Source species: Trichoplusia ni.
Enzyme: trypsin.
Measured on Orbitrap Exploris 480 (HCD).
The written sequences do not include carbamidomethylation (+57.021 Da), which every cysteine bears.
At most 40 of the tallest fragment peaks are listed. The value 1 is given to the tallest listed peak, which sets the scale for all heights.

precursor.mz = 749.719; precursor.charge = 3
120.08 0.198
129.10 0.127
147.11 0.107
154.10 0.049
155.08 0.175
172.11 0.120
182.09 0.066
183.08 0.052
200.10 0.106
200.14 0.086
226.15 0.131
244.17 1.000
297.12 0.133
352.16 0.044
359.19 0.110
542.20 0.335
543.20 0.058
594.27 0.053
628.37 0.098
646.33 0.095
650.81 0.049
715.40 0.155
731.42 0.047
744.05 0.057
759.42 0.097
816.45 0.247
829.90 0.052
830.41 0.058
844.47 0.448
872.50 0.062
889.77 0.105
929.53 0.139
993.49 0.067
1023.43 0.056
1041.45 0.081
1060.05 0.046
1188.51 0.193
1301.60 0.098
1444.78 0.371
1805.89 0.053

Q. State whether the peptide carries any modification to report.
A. No reportable modification.

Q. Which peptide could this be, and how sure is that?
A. QANMDPRTGSFILTSGVIDPK (confident)

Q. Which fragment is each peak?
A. 120.08 Imm-F | 129.10 y1-H2O | 147.11 y1 | 172.11 a2 | 182.09 b2-H2O | 183.08 b2-NH3 | 200.10 b2 | 226.15 y2-H2O | 244.17 y2 | 297.12 b3-NH3 | 359.19 y3 | 542.20 b5-H2O | 594.27 b11-H2O++ | 628.37 y6 | 646.33 int. PRTGSF | 650.81 b12-H2O++ | 715.40 y7 | 816.45 y8 | 829.90 b16-H2O++ | 830.41 b16-H2O++ isotope | 844.47 y16++ | 929.53 y9 | 993.49 b19-H2O++ | 1041.45 b10-NH3 | 1060.05 y20++ | 1188.51 b11-NH3 | 1301.60 b12-NH3